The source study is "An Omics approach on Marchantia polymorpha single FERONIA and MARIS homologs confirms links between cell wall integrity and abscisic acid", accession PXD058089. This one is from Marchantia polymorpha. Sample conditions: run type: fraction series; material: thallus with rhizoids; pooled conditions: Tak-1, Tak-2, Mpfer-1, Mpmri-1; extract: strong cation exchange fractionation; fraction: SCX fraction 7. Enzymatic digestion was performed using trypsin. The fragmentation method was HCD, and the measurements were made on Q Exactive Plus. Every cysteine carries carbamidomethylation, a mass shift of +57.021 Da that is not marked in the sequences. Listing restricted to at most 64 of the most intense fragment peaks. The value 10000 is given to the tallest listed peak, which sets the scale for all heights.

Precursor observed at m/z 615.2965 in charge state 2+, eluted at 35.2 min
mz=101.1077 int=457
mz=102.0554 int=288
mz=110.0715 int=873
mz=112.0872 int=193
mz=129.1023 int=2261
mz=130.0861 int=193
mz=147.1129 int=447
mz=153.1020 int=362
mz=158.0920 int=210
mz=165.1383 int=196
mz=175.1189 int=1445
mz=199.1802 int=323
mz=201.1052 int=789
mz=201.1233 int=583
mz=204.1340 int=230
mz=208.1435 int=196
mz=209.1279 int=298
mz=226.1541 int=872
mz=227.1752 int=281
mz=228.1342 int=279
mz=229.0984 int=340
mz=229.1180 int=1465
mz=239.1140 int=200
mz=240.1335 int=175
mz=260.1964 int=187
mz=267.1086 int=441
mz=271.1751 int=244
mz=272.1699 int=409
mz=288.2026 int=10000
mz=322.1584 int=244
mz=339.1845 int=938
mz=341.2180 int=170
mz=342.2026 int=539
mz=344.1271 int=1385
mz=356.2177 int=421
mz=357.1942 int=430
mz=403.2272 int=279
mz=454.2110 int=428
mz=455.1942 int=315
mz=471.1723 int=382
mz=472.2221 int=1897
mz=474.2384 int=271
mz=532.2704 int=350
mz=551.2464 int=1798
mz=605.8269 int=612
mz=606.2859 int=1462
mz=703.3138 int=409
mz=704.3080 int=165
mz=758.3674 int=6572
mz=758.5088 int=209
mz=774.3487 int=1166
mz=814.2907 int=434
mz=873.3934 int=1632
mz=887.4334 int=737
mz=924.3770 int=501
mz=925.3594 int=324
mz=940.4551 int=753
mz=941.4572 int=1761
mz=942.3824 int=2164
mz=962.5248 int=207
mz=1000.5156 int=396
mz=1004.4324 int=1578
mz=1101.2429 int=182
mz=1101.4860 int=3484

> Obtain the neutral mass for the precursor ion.
From (m/z − 1.00728) × 2 we get 1228.578 Da.

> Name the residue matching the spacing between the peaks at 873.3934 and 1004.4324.
The gap equals 131.0390 and corresponds to methionine (M), which has a residue mass of 131.0405.

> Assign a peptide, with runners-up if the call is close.
KPMDPEEDLR
Assignment confidence: confident, 99%

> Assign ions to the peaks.
y2	288.2026
y6	758.3674
y9	1101.4860
b8	942.3824
b4	472.2221
y9^2+	551.2464
y7	873.3934
y8	1004.4324
p-18^2+	606.2859
y1	175.1189
int. PMD	344.1271
b3-18	339.1845
b2	226.1541
int. PM-28	201.1052
b8-18	924.3770
a1	101.1077
b3	357.1942
b4-18	454.2110
int. DPEE	471.1723
y4	532.2704
int. PM	229.0984
b8-17	925.3594
b4-17	455.1942
b2-17	209.1279
imm E	102.0554
y3	403.2272
y5-18^2+	322.1584
y2-17	271.1751
y1-17	158.0920
b2-18	208.1435
imm R-17	112.0872
Looks chimeric with: VEIIANDQGNR (2+, m/z 614.82): b2 229.1180, b3 342.2026, y4 474.2384, y6 703.3138, y7 774.3487, y8 887.4334, y9 1000.5156